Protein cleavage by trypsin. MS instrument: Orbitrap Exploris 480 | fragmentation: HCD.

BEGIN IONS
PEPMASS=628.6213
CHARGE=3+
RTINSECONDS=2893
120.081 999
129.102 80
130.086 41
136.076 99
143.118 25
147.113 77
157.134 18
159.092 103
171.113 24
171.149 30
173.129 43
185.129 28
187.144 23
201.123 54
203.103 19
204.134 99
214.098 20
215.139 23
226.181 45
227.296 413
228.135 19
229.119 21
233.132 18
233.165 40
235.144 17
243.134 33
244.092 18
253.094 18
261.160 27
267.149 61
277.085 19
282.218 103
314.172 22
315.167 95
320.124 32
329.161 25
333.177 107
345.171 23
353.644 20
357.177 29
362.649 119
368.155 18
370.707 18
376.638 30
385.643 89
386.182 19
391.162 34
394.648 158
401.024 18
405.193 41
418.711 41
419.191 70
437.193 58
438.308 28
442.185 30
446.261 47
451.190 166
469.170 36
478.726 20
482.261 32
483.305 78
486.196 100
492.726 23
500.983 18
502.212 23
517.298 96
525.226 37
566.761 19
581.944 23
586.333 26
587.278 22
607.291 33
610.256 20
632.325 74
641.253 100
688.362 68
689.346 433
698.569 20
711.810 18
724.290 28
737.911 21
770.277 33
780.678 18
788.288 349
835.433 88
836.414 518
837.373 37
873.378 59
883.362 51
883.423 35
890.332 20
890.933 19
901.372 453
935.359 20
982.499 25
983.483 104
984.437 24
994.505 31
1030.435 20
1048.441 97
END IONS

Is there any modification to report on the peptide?
Yes. Modification(s): oxidation on M7 and deamidation on N12.

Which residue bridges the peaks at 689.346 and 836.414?
The step is 147.068; phenylalanine (F) has residue mass 147.068 and matches it.

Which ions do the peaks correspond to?
y1 +K at 147.113, y2 +G at 204.134, y3 +E at 333.177, y4 +I at 446.261, y5 +A at 517.298, y6 +N(deam) at 632.325, y7 +G at 689.346, y8 +F at 836.414, y8(2+) at 418.711, y9 +F at 983.483, b3 +TEH at 368.155, b6 +GSE at 641.253, b7 +M(ox) at 788.288, b7(2+) at 394.648, b8 +L at 901.372, b8(2+) at 451.190, b9 +F at 1048.441, y1-H2O at 129.102, y1-NH3 at 130.086, y3-H2O at 315.167, b7-CH4SO at 724.290, b7-H2O at 770.277, b7-H2O(2+) at 385.643, b8-CH4SO at 837.373, b8-H2O at 883.362, b8-H2O(2+) at 442.185, b9-CH4SO at 984.437, b9-H2O at 1030.435, a2 at 203.103, a8 at 873.378, parent-CH4SO(3+) at 607.291, internal AI-CO at 157.134, internal AI at 185.129, internal IE-CO at 215.139, internal LF-CO at 233.165, internal IE at 243.134, internal GN(deam)A at 244.092, internal LF at 261.160, internal EM(ox) at 277.085, internal AIE at 314.172, internal FGN(deam) at 320.124, internal GN(deam)AI at 357.177, internal FGN(deam)A at 391.162, Imm-F at 120.081

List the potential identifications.
TEHGSEM(ox)LFFGN(deam)AIEGK (prob. 99%)

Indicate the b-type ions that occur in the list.
b3, b6, b7, b8 and b9.

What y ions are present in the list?
y1, y2, y3, y4, y5, y6, y7, y8 and y9.

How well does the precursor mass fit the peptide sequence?
The calculated m/z equals 628.6209; accordingly, the error equals +0.7 ppm.